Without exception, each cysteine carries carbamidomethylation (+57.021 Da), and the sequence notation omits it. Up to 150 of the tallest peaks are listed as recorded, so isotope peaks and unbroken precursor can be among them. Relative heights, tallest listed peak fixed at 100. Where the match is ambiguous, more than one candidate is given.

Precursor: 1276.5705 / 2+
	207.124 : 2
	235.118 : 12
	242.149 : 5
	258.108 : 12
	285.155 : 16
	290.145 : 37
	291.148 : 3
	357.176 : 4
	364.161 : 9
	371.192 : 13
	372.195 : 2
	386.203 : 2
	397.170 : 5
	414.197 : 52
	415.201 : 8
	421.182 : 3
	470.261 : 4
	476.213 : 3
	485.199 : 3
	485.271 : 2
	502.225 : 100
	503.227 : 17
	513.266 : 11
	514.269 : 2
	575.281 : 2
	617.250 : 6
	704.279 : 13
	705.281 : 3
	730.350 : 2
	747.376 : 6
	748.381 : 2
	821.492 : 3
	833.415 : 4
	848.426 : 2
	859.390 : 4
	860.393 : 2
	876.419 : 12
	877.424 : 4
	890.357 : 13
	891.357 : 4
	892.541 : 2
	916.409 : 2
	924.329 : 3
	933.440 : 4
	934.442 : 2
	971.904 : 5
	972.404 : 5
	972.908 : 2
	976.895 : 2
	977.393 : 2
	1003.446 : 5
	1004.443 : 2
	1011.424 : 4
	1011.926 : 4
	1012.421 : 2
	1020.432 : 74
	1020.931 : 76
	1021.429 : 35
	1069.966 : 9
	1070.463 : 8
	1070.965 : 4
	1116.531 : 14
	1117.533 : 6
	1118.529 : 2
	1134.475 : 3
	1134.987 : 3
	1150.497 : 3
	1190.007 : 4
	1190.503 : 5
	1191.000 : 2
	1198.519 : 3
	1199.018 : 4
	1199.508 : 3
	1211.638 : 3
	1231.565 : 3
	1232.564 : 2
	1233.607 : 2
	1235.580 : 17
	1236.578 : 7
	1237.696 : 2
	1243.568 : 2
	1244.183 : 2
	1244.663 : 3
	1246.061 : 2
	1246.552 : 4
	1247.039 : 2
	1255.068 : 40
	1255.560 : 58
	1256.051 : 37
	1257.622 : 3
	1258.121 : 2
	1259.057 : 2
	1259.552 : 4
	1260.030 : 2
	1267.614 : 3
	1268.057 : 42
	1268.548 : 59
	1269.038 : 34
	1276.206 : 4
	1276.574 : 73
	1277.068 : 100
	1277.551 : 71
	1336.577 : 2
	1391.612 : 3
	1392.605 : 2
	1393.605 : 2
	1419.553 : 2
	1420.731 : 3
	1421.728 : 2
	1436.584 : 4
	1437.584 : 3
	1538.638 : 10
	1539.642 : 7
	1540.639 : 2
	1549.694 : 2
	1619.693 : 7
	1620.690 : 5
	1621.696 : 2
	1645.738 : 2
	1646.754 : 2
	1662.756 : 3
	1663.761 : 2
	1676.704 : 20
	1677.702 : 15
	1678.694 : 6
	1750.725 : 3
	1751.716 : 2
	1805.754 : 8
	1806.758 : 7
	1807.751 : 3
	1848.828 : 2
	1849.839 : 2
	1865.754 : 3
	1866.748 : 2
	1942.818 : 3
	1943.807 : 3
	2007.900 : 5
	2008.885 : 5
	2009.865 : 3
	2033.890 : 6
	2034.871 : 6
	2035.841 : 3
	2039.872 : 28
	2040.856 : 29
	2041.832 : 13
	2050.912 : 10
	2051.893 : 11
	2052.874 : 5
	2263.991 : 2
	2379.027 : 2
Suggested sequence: (+43.01)-LQEVPHEGPMCDLLWSDPDDR
Est. probability: 99%
Chemical formula: C108H162N30O38S2
Calculated mass: 2551.1108 Da
Share of listed intensity explained: 58%
Backbone bonds with an ion: 16 of 20
Residues the ladder does not order: P9-C11, P18-D19, D20-R21
Annotated peaks:
207.124: PH-CO internal
235.118: PH internal
258.108: QE internal
285.155: b2
290.145: y2
291.148: y2 iso1
357.176: QEV internal
364.161: PHE internal
386.203: a3
397.170: b3-NH3
414.197: b3
415.201: b3 iso1
421.182: PHEG internal
485.199: y4-NH3
485.271: a4
502.225: y4
503.227: y4 iso1
513.266: b4
514.269: b4 iso1
617.250: y5
704.279: y6
705.281: y6 iso1
730.350: b6-NH3
747.376: b6
748.381: b6 iso1
848.426: a7
859.390: b7-NH3
860.393: b7-NH3 iso1
876.419: b7
877.424: b7 iso1
890.357: y7
891.357: y7 iso1
916.409: b8-NH3
933.440: b8
934.442: b8 iso1
971.904: y16++
972.404: y16++ iso1
972.908: y16++ iso2
1003.446: y8
1004.443: y8 iso1
1011.424: y17-H2O++
1011.926: y17-H2O++ iso1
1012.421: y17-H2O++ iso2
1020.432: y17++
1020.931: y17++ iso1
1021.429: y17++ iso2
1069.966: y18++
1070.463: y18++ iso1
1070.965: y18++ iso2
1116.531: y9
1117.533: y9 iso1
1118.529: y9 iso2
1134.475: y19++
1190.007: y20-NH3++
1190.503: y20-NH3++ iso1
1191.000: y20-NH3++ iso2
1198.519: y20++
1199.018: y20++ iso1
1231.565: y10
1232.564: y10 iso1
1268.057: precursor-NH3++
1268.548: precursor-NH3++ iso1
1419.553: b12-NH3
1436.584: b12
1437.584: b12 iso1
1549.694: b13
1619.693: y13
1620.690: y13 iso1
1621.696: y13 iso2
1645.738: b14-NH3
1646.754: b14-NH3 iso1
1662.756: b14
1663.761: b14 iso1
1676.704: y14
1677.702: y14 iso1
1678.694: y14 iso2
1805.754: y15
1806.758: y15 iso1
1807.751: y15 iso2
1848.828: b15
1849.839: b15 iso1
1942.818: y16
1943.807: y16 iso1
2033.890: b17-NH3
2039.872: y17
2050.912: b17

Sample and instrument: The biological source of the sample is Homo sapiens. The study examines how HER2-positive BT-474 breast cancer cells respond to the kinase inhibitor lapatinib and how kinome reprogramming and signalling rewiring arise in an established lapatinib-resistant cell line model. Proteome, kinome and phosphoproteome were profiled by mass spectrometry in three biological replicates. The sample: strain: BT-474; material: cultured breast cancer cells; extract: full proteome, hydrophilic strong anion exchange fractionation; fraction: 24. Cleavage enzyme: trypsin. Fragment ions were generated by HCD.